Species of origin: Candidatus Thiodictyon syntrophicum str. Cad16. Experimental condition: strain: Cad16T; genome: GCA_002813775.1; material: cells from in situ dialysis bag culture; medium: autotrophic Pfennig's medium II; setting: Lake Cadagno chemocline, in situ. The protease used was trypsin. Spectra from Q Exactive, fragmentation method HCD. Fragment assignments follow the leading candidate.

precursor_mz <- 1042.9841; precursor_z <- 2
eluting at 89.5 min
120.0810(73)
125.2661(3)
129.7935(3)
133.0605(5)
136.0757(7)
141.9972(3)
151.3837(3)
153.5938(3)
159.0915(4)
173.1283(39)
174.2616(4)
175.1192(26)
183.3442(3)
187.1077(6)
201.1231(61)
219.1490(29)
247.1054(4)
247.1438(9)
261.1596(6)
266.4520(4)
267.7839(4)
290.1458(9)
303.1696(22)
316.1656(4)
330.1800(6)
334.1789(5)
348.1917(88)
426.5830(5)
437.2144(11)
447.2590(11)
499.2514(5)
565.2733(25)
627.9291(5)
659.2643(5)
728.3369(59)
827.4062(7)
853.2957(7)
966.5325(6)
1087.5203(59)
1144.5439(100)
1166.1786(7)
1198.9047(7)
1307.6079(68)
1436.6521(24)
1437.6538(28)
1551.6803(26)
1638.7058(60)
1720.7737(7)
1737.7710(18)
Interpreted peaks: {"175.12": "y1 +R", "290.15": "y2 +D", "437.21": "y3 +F", "565.27": "y4 +Q", "728.34": "y5 +Y", "827.41": "y6 +V", "1087.52": "y8 +PY", "1144.54": "y9 +G", "1307.61": "y10 +Y", "1436.65": "y11 +E", "1551.68": "y12 +D", "1638.71": "y13 +S", "1737.77": "y14 +V", "201.12": "b2 +SL", "348.19": "b3 +F", "447.26": "b4 +V", "330.18": "b3-18", "173.13": "a2", "187.11": "int. VS", "219.15": "int. FV-28", "247.14": "int. FV", "261.16": "int. LF", "316.17": "int. FVS-18", "334.18": "int. FVS", "120.08": "immonium F", "136.08": "immonium Y", "1437.65": "y11 isotope"}
Top candidate: SLFVSDEYGPYVYQFDR
Confidence: confident
Monoisotopic mass: 2083.9527 Da
Precursor error: +0.4 ppm
Bond coverage: 14 of 16
From protein: Pyruvate-binding protein (THSYN_30795, A0A2K8UI93)
Position in protein: 203-219
Precursor neutral mass: 2083.954 Da